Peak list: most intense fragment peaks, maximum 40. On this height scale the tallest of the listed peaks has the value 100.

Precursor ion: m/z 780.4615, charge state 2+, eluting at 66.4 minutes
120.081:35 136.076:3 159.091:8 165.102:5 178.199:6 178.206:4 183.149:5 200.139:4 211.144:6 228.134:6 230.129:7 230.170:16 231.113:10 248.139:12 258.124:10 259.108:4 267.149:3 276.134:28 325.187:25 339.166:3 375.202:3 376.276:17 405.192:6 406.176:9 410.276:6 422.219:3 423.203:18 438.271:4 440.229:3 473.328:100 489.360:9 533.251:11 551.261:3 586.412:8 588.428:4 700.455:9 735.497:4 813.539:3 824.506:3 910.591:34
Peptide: QFFQVPLNIPK[+229.1629] [99%]
Modified residues: a TMT 6/10/11-plex tag on K11
Elemental formula: C73[13C]4H119N16[15N]O17
Monoisotopic mass: 1558.9074 Da
Error: +0.6 ppm
From protein: Glutathione S-transferase kappa 1 (Gstk1, Q9DCM2)
Taxon: Mus musculus
Precursor neutral mass: 1558.908 Da
Labelled peaks:
| m/z | ion |
|---|---|
| 120.08 | imm F |
| 183.15 | internal-PL-CO |
| 200.14 | internal-QV-CO |
| 211.14 | internal-PL |
| 228.13 | internal-QV |
| 230.17 | tag ion |
| 248.14 | a2 |
| 258.12 | b2-H2O |
| 259.11 | b2-NH3 |
| 276.13 | b2 |
| 325.19 | internal-QVP |
| 375.20 | internal-FQV |
| 376.28 | y1 |
| 405.19 | b3-H2O |
| 406.18 | b3-NH3 |
| 423.20 | b3 |
| 438.27 | internal-QVPL |
| 473.33 | y2 |
| 533.25 | b4-H2O |
| 551.26 | b4 |
| 586.41 | y3 |
| 700.46 | y4 |
| 813.54 | y5 |
| 910.59 | y6 |

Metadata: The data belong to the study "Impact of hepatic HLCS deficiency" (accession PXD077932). Taxonomy: Mus musculus. The sample: run type: fraction series; material: liver; genotype: Hlcs floxed; time: 24 h fasted; tmt mix: eGFP-injected control and iCre-injected Hlcs liver knockout; fraction: 11. The enzyme used for digestion was trypsin. Acquisition: HCD on Orbitrap Fusion Lumos.